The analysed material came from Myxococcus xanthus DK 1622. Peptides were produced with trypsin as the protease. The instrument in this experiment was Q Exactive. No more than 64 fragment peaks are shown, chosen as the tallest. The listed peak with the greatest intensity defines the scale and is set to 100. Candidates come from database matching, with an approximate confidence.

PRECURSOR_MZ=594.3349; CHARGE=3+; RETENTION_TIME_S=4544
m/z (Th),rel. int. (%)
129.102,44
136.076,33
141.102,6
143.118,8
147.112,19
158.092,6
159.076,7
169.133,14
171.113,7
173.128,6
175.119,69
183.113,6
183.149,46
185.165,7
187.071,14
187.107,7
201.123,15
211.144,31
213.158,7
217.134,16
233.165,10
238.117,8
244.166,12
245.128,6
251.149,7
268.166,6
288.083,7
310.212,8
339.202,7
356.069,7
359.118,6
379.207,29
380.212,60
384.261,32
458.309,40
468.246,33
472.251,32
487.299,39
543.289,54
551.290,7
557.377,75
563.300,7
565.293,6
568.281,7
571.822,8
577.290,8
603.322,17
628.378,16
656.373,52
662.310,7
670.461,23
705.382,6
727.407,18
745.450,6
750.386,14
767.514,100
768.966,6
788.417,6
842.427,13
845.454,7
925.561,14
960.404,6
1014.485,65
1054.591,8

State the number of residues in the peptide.
Peptide length = 17 residues.

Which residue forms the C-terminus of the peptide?
Arginine, R.

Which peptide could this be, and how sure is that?
  RLSDAIADGDPIVAVIR (prob. 0.99)

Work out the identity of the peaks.
* 143.118 = internal VA-CO
* 158.092 = y1-NH3
* 159.076 = internal DA-CO
* 171.113 = internal VA
* 173.128 = internal LS-CO
* 175.119 = y1
* 183.113 = internal LS-H2O
* 183.149 = internal PI-CO
* 185.165 = internal IV-CO
* 187.071 = internal DA
* 201.123 = internal LS
* 211.144 = internal PI
* 213.158 = internal IV
* 288.083 = internal DGD
* 310.212 = internal PIV
* 359.118 = internal ADGD
* 384.261 = y7²⁺
* 458.309 = y4
* 472.251 = b4
* 543.289 = b5
* 557.377 = y5
* 628.378 = a6
* 656.373 = b6
* 670.461 = y6
* 727.407 = b7
* 767.514 = y7
* 1014.485 = b10
* 1054.591 = y10

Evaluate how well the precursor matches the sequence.
Since the calculated m/z is 594.3354, the error works out to -0.8 ppm.

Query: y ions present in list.
y1, y4, y5, y6, y7 and y10.

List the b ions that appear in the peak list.
b4, b5, b6, b7 and b10.

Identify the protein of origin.
Polyketide synthase type I (MXAN_4298, Q1D4F0), residues 282 to 298.